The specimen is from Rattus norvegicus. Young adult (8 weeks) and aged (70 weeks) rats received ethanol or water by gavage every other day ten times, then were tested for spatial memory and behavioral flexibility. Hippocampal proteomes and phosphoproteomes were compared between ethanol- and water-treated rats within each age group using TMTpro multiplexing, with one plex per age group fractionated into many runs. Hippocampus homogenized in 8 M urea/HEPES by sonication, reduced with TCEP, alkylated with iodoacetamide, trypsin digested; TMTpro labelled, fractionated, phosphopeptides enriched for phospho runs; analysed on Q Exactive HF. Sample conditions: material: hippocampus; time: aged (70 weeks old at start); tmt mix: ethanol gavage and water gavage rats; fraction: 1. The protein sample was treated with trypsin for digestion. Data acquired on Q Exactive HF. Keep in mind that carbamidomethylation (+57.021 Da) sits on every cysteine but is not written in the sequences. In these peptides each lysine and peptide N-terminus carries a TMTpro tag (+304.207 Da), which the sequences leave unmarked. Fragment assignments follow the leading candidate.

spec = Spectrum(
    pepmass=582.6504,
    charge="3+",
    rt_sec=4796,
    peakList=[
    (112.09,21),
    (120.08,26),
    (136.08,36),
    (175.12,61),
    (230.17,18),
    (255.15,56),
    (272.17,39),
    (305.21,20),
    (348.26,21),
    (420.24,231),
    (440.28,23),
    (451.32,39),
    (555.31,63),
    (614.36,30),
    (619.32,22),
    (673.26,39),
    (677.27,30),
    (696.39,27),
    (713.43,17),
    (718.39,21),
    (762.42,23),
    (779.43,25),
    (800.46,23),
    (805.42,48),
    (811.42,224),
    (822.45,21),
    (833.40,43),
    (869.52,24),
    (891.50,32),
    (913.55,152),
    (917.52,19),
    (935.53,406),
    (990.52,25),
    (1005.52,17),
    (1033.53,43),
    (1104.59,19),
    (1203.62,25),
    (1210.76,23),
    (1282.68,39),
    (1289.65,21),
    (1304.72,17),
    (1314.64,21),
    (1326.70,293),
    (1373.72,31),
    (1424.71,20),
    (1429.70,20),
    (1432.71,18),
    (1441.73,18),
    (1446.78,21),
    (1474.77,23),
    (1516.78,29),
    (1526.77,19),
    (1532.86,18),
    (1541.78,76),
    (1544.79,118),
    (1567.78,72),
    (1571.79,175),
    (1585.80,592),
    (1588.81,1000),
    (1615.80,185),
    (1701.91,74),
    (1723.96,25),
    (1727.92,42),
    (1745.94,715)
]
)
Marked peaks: 175.12 = y1 | 272.17 = y2 | 614.36 = y6 | 713.43 = y7 | 800.46 = y8 | 913.55 = y9 | 1326.70 = y12 | 420.24 = b1 | 696.39 = b3 | 833.40 = b4 | 1203.62 = b8 | 1373.72 = b10 | 1474.77 = b11 | 255.15 = y2-NH3 | 555.31 = a2 | 1446.78 = a11 | 1745.94 = p | 112.09 = imm. R-NH3 | 136.08 = imm. Y | 305.21 = tag ion
Top candidate: DYIDISVAVATPR + a sodium ion in place of a proton (+21.982 Da) (site open) (prob. 90%)
Protein: Dihydrolipoyllysine-residue succinyltransferase component of 2-oxoglutarate dehydrogenase complex, mitochondrial (Dlst, Q01205) | Protein positions: 314-326 | Precursor neutral mass: 1744.929 Da